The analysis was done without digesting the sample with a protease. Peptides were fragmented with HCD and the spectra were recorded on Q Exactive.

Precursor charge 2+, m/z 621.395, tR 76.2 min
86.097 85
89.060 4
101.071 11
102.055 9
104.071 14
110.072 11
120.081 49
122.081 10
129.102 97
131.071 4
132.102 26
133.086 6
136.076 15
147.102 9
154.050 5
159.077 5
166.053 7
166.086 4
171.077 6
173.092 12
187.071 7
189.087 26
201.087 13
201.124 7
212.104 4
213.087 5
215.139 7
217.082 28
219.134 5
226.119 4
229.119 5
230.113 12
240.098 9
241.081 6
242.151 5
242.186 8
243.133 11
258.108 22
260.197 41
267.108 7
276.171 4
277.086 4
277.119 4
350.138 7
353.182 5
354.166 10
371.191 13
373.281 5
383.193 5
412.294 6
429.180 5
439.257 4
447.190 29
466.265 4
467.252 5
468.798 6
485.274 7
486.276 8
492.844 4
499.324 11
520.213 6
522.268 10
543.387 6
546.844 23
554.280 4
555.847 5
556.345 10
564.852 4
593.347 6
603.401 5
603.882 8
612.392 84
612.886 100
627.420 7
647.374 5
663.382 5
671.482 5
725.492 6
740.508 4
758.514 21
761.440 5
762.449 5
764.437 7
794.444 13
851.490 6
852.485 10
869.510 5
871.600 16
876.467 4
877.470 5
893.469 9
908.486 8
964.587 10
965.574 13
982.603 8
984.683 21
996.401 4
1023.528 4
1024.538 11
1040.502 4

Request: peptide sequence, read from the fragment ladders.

Neutral mass 1240.775 Da (precursor m/z 621.395, 2+).

Reading the y ions from the C-terminus, with water plus a proton (19.018) as the start:
y1 132.102: +113.084 = L/I
y2 260.197: +128.095 = K
y3 373.281: +113.084 = L/I
y5 543.387: +170.106 = a gap that may be A + V, or G + L/I (this step gives no order)
y6 671.482: +128.095 = K
y7 758.514: +87.032 = S
y8 871.600: +113.086 = L/I
y9 984.683: +113.083 = L/I
Delta (MH+ - last y): 257.10 = a gap that may be A + W, or E + Q (this step gives no order)

We read the b series from the N-terminus, starting from a proton (1.007):
b2 258.108: +257.101 = a gap that may be A + W, or E + Q (this step gives no order)
b3 371.191: +113.083 = L/I
b? 869.510: +498.319 = a gap (residues unknown)
Delta (MH+ - H2O - last b): 354.26 = a gap (residues unknown)

Result: [257.101 Da]LLSK[170.106 Da]LKL, incomplete where a mass is shown. Read L as L or I.

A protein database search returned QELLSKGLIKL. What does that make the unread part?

Gap 257.101 -> QE (257.101)
Gap 170.106 -> GL (170.106)
The peptide's calculated mass is 1240.775 Da.

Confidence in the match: 99%
Peak identities:
mz,ion
612.886,parent-NH3^2+
86.097,Imm-L/I
612.392,parent-H2O^2+
260.197,y2
132.102,y1
546.844,b10-H2O^2+
258.108,b2
984.683,y9
758.514,y7
871.600,y8
965.574,b9-NH3
371.191,b3
230.113,a2
101.071,a1
243.133,internal EL
852.485,b8-NH3
354.166,b3-NH3
964.587,b9-H2O
102.055,Imm-E
240.098,b2-H2O
242.186,y2-H2O
215.139,internal EL-CO
201.124,internal LS
241.081,b2-NH3
543.387,y5
412.294,internal KGLI
555.847,b10^2+
353.182,b3-H2O
373.281,y3
869.510,b8
671.482,y6
467.252,b4-NH3
492.844,y9^2+
740.508,y7-H2O
554.280,b5-NH3
466.265,b4-H2O